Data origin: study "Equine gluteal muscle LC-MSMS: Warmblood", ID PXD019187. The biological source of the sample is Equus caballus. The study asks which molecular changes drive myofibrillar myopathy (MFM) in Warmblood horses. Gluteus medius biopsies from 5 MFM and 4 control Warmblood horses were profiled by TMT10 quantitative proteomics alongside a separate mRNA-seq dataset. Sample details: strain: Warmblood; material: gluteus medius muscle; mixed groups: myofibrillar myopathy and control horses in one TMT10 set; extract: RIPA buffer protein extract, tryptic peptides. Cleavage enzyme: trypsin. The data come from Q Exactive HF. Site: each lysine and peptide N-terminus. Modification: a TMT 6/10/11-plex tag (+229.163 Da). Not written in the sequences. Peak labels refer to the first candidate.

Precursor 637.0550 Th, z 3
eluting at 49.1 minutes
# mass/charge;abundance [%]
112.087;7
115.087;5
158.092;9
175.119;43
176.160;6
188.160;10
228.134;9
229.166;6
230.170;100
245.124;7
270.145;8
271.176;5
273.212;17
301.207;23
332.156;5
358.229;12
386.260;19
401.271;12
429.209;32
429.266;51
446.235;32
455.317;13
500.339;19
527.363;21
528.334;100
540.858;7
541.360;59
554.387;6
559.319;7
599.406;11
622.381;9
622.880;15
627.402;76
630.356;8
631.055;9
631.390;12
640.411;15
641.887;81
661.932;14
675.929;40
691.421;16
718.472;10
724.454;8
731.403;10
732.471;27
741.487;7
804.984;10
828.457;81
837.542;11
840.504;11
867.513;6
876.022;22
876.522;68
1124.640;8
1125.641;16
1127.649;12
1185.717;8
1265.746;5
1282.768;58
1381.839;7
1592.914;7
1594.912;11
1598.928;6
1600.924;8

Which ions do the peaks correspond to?
528.334 = b4 | 230.170 = intact tag | 828.457 = y8 | 641.887 = y10 2+ | 627.402 = b5 | 541.360 = b7 2+ | 1282.768 = y10 | 429.266 = b3 | 175.119 = y1 | 675.929 = b10 2+ | 429.209 = y4-NH3 | 446.235 = y4 | 732.471 = b11 2+ | 301.207 = b1 | 500.339 = a4 | 273.212 = a1 | 691.421 = y11 2+ | 640.411 = b9 2+ | 455.317 = PK internal | 401.271 = a3 | 631.390 = precursor-H2O 3+ M+1 | 358.229 = b2 | 599.406 = a5 | 837.542 = PKPTAL internal | 804.984 = y14 2+ | 731.403 = y7 | 158.092 = y1-NH3 | 631.055 = precursor-H2O 3+ | 228.134 = GAV internal | 724.454 = b6 | 630.356 = y6 | 1185.717 = y9 | 270.145 = PTA internal | 245.124 = y2-NH3 | 559.319 = y5 | 1381.839 = y11 | 112.087 = imm R-NH3 | 554.387 = VPK internal | 332.156 = y3-NH3 | 1265.746 = y10-NH3

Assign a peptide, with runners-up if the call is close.
AGAVVPKPTALPSSR [firm, 99%]

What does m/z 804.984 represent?
m/z: 804.984 | Ion: y14 2+ | Description: the last 14 residues (GAVVPKPTALPSSR), charge 2+

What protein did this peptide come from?
NADH dehydrogenase [ubiquinone] iron-sulfur protein 7, mitochondrial (NDUFS7, F7D489), residues 48 to 62.

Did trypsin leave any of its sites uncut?
None.